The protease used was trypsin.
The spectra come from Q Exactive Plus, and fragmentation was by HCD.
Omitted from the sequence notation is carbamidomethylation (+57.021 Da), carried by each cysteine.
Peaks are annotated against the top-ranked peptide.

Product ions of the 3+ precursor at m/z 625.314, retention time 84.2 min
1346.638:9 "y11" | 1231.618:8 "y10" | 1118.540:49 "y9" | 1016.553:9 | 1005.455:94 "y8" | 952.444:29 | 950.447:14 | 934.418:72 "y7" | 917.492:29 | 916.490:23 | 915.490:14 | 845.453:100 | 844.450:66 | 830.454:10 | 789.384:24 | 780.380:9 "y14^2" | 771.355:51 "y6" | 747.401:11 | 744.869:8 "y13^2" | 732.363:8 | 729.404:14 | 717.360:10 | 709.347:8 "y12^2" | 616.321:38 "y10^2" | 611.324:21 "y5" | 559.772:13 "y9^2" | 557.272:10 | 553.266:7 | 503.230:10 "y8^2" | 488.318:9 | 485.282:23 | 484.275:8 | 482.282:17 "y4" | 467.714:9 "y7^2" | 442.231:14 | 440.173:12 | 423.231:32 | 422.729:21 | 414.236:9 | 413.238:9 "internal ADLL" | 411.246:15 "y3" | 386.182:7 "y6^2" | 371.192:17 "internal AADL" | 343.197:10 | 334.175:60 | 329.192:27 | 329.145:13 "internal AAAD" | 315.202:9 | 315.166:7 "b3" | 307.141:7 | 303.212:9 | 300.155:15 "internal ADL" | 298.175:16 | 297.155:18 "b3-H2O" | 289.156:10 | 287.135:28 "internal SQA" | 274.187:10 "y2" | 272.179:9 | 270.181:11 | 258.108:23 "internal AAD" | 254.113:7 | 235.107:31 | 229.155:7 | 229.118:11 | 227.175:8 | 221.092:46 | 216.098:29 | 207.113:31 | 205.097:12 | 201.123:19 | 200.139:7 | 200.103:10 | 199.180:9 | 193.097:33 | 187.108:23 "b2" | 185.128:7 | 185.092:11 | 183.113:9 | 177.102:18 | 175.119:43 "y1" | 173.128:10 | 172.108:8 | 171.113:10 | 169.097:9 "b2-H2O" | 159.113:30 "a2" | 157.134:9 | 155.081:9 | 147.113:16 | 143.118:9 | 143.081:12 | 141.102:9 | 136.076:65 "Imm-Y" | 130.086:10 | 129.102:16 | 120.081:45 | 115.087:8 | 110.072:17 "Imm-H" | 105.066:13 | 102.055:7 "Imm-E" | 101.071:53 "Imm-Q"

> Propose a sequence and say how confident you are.
#1 VSQAAADLLAYCEAHVR (confidence 99%)

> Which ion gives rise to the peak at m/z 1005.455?
m/z 1005.455 is due to y8, that is, the last 8 residues (AYCEAHVR), charge 1+.

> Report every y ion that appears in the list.
y1, y2, y3, y4, y5, y6, y7, y8, y9, y10, y11, y12, y13 and y14.

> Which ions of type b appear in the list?
b2 and b3.